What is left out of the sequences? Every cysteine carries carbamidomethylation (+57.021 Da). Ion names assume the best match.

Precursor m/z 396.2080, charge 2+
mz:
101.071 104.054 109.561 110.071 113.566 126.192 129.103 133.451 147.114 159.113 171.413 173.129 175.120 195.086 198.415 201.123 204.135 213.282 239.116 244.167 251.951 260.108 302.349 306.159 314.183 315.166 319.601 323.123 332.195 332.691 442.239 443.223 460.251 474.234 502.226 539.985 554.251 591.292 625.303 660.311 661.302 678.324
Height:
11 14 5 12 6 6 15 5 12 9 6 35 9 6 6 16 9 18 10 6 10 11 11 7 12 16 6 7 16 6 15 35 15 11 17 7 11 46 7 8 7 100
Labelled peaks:
ion	m/z
y1	147.114
y2	204.135
y3	332.195
y4	460.251
y5	591.292
y6	678.324
b2	201.123
y1-H2O	129.103
y3-H2O	314.183
y3-NH3	315.166
y4-H2O	442.239
y4-NH3	443.223
y6-H2O	660.311
y6-NH3	661.302
a2	173.129
int MQ	260.108
imm. Q	101.071
imm. M	104.054
Top hit: LSMQQGK
P(correct): 0.99
Close rivals: none
Elemental formula: C32H58N10O11S
Theoretical neutral mass: 790.4007 Da
Intensity explained: 66%
Backbone bonds with an ion: 6 of 6
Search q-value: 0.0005
Source protein: Mitochondrial import receptor subunit TOM20 (TOM20, P35180)
Location: 103-109
Neutral mass: 790.401 Da
Order not fixed by the main ion series: none

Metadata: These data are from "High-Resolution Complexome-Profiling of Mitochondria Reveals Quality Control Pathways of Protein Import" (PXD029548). Sample: Saccharomyces cerevisiae. Complexome profiling of yeast mitochondria: digitonin-solubilised mitochondrial protein assemblies were separated by blue native gel electrophoresis, the gel lane was cryo-sliced into 0.3 mm slices and each slice was analysed by quantitative LC-MS to build abundance-mass profiles for the mitochondrial proteome. The profiles were used to find assemblies and quality-control factors at the protein import gate. Conditions of this sample: material: isolated mitochondria; extract: digitonin-solubilised protein complexes, blue native gel slice; fraction: gel slice 113. Digest: trypsin. Mass spectrometer used: Orbitrap Exploris 480.